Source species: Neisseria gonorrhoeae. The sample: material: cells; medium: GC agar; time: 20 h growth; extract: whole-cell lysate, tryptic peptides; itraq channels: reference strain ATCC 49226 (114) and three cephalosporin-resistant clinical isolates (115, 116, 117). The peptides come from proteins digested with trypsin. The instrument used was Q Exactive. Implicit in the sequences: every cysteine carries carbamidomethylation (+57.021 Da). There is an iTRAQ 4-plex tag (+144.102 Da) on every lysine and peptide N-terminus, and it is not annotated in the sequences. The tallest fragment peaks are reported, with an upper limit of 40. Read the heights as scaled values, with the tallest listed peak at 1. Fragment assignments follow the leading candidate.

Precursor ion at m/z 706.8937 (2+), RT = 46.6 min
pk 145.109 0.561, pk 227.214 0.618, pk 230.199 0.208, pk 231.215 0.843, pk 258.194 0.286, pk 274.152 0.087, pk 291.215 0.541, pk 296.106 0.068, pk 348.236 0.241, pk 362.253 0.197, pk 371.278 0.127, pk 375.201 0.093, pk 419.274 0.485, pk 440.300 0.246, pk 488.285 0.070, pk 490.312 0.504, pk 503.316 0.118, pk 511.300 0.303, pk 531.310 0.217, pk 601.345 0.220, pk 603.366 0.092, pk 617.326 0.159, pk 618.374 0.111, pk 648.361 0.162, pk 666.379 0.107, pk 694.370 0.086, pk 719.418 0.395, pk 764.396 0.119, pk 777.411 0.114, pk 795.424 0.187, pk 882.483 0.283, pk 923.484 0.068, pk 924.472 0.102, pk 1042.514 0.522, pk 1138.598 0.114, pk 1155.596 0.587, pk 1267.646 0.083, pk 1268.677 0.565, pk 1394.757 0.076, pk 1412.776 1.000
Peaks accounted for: tag ion = 145.11 | a1 = 230.20 | b1 = 258.19 | y1 = 291.22 | y2 = 362.25 | b2 = 371.28 | y3 = 419.27 | y4 = 490.31 | a3 = 503.32 | b3 = 531.31 | y5-NH3 = 601.35 | y5 = 618.37 | a4 = 666.38 | b4 = 694.37 | y6 = 719.42 | b5-H2O = 777.41 | b5 = 795.42 | y7 = 882.48 | b6 = 923.48 | y8 = 1042.51 | y9 = 1155.60 | prec = 1412.78
Sequences that fit:
* ILCYTQAGAK	99%
Mods: only the fixed ones
Elemental formula: C57[13C]6H105N15[15N]2O17S
Theoretical neutral mass: 1411.7737 Da
Error: -0.6 ppm
Share of listed intensity explained: 63%
Bond coverage: 9 of 9
Observed mass: 1411.773 Da
Residues whose order the peaks leave open: none
Probably co-isolated: ETLEFHYGK (2+), giving y2 = 348.24 | b2 = 375.20 | b3 = 488.29 | y3 = 511.30 | b4 = 617.33 | y4 = 648.36 | b5 = 764.40 | y6 = 924.47 | y8 = 1138.60